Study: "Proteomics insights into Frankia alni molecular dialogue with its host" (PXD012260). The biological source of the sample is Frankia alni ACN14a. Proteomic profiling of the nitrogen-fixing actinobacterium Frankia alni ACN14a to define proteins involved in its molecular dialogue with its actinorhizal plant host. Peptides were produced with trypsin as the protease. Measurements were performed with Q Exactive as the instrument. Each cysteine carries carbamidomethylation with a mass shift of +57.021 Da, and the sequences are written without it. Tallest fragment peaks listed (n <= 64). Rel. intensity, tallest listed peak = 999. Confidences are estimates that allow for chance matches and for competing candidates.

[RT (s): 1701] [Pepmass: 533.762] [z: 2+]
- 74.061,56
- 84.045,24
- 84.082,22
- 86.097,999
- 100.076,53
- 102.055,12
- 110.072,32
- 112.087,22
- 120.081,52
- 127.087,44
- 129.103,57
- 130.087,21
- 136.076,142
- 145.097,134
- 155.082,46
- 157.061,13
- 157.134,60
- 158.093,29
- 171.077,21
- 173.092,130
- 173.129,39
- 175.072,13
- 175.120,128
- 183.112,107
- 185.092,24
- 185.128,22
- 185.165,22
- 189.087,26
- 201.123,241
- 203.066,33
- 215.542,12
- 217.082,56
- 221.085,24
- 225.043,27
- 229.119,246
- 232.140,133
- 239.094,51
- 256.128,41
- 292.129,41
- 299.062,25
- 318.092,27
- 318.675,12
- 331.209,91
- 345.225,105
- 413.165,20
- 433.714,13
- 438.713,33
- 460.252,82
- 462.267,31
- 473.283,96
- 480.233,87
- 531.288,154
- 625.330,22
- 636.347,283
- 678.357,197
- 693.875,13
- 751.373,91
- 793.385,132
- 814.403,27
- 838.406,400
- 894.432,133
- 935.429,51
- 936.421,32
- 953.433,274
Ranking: {"IDSDYQIGR": "near certain"}
Modified residues: none
Matched intensity: 60%
Backbone bonds with an ion: 8 of 8
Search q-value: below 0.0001
Protein's organism: Frankia alni
Order not shown by the fragments: none
Assignments:
imm(Q-NH3): 84.045
imm(L/I): 86.097
imm(R-NH3): 112.087
imm(Y): 136.076
y1-NH3: 158.093
internal DS-CO: 175.072
y1: 175.120
a2: 201.123
internal DS: 203.066
b2: 229.119
y2: 232.140
internal YQ: 292.129
internal DSD: 318.092
y5++: 318.675
y3: 345.225
b4-H2O: 413.165
y4: 473.283
y5: 636.347
y6: 751.373
y7: 838.406
y8-H2O: 935.429
y8: 953.433